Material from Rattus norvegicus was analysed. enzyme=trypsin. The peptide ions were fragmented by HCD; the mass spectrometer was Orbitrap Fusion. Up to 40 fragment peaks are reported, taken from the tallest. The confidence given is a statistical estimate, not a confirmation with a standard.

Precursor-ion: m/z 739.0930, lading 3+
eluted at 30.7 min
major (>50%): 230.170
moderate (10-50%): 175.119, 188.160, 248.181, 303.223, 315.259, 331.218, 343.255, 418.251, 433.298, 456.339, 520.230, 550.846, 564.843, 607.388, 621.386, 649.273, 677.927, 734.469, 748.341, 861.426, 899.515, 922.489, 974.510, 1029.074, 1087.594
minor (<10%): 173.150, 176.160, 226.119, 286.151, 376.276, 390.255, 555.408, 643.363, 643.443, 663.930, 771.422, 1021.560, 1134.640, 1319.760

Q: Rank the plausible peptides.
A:
- (tmt)-TSPQQK(tmt)LIIVEGC(cam)QR, very strong, 99%

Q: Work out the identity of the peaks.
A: {"y1": 175.119, "y4": 520.230, "y5": 649.273, "y6": 748.341, "y7": 861.426, "y8": 974.510, "y9": 1087.594, "y13²⁺": 899.515, "b1": 331.218, "b2": 418.251, "b4": 643.363, "b5": 771.422, "b6²⁺": 564.843, "b7²⁺": 621.386, "b8²⁺": 677.927, "b9²⁺": 734.469, "y2-NH3": 286.151, "a1": 303.223, "a2": 390.255, "internal-PQ": 226.119, "whole tag": 230.170}

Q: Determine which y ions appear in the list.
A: y1, y4, y5, y6, y7, y8, y9 and y13.

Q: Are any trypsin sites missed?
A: 1, after K6.

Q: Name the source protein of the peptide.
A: Sodium/potassium-transporting ATPase subunit alpha-1 (Atp1a1, P06685), residues 693 to 707; the same sequence is also encoded elsewhere (other genes: 5).

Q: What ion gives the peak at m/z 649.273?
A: What appears at m/z 649.273 is y5, namely the last 5 residues (EGCQR), charge 1+.